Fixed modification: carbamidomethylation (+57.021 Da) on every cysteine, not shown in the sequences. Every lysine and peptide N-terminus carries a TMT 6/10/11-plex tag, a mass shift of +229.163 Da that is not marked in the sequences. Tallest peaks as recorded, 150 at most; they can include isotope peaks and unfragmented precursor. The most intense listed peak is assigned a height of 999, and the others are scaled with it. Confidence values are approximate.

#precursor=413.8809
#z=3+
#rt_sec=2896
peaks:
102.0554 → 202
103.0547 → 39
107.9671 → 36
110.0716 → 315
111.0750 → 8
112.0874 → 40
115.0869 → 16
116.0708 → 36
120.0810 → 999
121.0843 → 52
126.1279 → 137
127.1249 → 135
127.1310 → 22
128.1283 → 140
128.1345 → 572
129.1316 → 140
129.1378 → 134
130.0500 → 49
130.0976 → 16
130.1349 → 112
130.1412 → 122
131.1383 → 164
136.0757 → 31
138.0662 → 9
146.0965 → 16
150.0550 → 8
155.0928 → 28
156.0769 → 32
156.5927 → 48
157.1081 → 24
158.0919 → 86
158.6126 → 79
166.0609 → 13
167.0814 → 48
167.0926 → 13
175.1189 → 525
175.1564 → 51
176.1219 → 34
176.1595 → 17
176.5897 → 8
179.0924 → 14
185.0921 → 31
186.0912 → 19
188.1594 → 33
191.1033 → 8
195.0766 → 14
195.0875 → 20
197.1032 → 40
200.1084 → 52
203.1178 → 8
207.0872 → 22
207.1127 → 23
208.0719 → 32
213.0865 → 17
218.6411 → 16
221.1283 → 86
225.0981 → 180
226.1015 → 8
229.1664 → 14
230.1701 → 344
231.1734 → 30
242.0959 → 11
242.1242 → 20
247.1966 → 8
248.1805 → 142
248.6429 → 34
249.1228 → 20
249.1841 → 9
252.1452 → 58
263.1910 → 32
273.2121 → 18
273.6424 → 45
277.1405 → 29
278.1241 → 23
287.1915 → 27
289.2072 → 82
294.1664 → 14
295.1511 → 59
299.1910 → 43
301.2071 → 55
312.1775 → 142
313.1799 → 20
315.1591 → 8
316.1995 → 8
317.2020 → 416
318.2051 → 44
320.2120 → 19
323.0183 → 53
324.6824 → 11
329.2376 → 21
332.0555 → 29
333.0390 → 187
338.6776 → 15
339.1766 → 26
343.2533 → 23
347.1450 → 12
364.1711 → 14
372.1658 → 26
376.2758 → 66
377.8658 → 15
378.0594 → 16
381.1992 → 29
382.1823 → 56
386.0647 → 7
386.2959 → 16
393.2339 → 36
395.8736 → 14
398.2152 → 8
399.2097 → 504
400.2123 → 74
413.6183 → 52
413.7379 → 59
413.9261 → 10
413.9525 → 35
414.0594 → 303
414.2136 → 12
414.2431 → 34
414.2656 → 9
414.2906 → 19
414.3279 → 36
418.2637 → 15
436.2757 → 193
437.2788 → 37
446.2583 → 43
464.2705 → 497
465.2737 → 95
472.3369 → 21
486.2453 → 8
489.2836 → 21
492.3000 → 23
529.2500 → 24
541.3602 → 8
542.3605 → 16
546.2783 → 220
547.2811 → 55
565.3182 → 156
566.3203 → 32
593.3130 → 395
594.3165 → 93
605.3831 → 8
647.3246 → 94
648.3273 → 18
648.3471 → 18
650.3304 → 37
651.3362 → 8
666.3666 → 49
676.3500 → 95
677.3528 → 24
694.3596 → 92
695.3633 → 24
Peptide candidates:
1. SFETFSHR (high, 99%)
Molecular formula: C53[13C]4H83N14[15N]O16 | Mass error: -3.1 ppm | Intensity explained: 76% | Order not shown by the fragments: none
Peak assignments:
  102.0554 imm(E)
  110.0716 imm(H)
  111.0750 imm(H) isotope
  112.0874 imm(R-NH3)
  120.0810 imm(F)
  121.0843 imm(F) isotope
  126.1279 reporter
  127.1249 reporter
  127.1310 reporter
  128.1283 reporter
  128.1345 reporter
  129.1316 reporter
  129.1378 reporter
  130.1349 reporter
  130.1412 reporter
  131.1383 reporter
  156.5927 y2²⁺
  157.1081 y1-H2O
  158.0919 y1-NH3
  175.1189 y1
  176.1219 y1 isotope
  191.1033 y3-H2O²⁺
  197.1032 internal-SH-CO
  200.1084 y3²⁺
  207.0872 internal-SH-H2O
  221.1283 internal-TF-CO
  225.0981 internal-SH
  226.1015 internal-SH isotope
  230.1701 intact tag
  231.1734 intact tag isotope
  249.1228 internal-TF
  273.6424 y4²⁺
  289.2072 a1
  294.1664 y2-H2O
  295.1511 y2-NH3
  312.1775 y2
  313.1799 y2 isotope
  315.1591 y5-H2O²⁺
  317.2020 b1
  318.2051 b1 isotope
  372.1658 internal-FSH
  381.1992 y3-H2O
  382.1823 y3-NH3
  399.2097 y3
  400.2123 y3 isotope
  436.2757 a2
  437.2788 a2 isotope
  446.2583 b2-H2O
  464.2705 b2
  465.2737 b2 isotope
  529.2500 y4-NH3
  546.2783 y4
  547.2811 y4 isotope
  565.3182 a3
  566.3203 a3 isotope
  593.3130 b3
  594.3165 b3 isotope
  647.3246 y5
  648.3273 y5 isotope
  666.3666 a4
  676.3500 b4-H2O
  677.3528 b4-H2O isotope
  694.3596 b4
  695.3633 b4 isotope

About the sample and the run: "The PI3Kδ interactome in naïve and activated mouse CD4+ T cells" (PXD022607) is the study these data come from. Sample source (organism): Mus musculus. The peptides come from proteins digested with trypsin. Acquired on Q Exactive Plus with HCD.